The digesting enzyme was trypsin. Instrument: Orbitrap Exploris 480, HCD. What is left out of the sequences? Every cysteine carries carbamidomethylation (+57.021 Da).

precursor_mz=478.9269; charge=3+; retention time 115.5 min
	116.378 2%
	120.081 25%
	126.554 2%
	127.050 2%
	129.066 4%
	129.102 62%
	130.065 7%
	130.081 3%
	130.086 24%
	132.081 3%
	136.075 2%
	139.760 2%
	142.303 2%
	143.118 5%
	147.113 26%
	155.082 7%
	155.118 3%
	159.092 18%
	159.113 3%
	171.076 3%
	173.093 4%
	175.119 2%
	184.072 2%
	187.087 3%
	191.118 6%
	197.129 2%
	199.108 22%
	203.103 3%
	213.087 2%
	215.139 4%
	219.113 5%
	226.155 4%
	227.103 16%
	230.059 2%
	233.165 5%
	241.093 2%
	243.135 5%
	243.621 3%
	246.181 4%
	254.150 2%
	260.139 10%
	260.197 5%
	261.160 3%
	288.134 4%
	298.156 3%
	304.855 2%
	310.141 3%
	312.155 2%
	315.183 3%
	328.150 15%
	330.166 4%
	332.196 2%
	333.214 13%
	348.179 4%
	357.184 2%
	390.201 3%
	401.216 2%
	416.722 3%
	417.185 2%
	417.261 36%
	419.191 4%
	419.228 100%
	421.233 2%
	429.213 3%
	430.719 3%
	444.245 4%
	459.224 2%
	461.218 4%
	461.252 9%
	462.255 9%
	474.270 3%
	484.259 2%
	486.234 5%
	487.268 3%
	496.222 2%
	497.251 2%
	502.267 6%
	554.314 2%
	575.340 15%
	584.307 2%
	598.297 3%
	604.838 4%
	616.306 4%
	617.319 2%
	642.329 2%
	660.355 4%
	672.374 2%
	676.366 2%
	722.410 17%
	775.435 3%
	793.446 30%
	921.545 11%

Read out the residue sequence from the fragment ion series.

Precursor m/z = 478.9269, charge = 3+, neutral mass = 1433.759 Da.

The y ladder begins at 19.018 (water plus a proton) and is read from the C-terminus:
y1 147.113: +128.095 = K
y2 246.181: +99.068 = V
y3 333.214: +87.033 = S
y4 462.255: +129.041 = E
y5 575.340: +113.085 = L/I
y6 722.410: +147.070 = F
y7 793.446: +71.036 = A
y8 921.545: +128.099 = K
From the last y ion to the intact peptide (MH+): 513.22 = an open gap

The b-ion series, read from the N-terminus, with a start of 1.007 (one proton):
b2 227.103: +226.096 = a gap (could be E + P, in either order)
b3 328.150: +101.047 = T
b5 642.329: +314.179 = a gap (could be K + W, in either order)

From b 328.150, y 921.545 and the neutral mass: 186.08 = W

Partial sequence: [226.096 Da]TWKAFLESVK. I and L are not distinguished.

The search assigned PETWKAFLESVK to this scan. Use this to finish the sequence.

PE accounts for the 226.096 gap (calc. 226.095).
The whole peptide comes to 1433.755 Da, against 1433.759 measured.

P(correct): 99%
Fragment ions:
129.102: y1-H2O
793.446: y7
147.113: y1
120.081: imm F
130.086: y1-NH3
199.108: a2
159.092: imm W
722.410: y6
227.103: b2
328.150: b3
575.340: y5
333.214: y3
921.545: y8
260.139: int(TW-CO)
462.255: y4
191.118: int(AF-CO)
243.135: int(LE)
219.113: int(AF)
233.165: int(FL-CO)
288.134: int(TW)
604.838: y10(2+)
660.355: y11-H2O(2+)
444.245: y4-H2O
246.181: y2
215.139: int(LE-CO)
330.166: int(LES)
348.179: b6-H2O(2+)
775.435: y7-H2O
315.183: int(WK)
261.160: int(FL)
310.141: b3-H2O
430.719: b7(2+)
487.268: int(TWKA)
390.201: int(FLE)
312.155: int(LES-H2O)
357.184: b6(2+)
642.329: b5
496.222: b4-H2O
554.314: y9(2+)
332.196: int(AFL)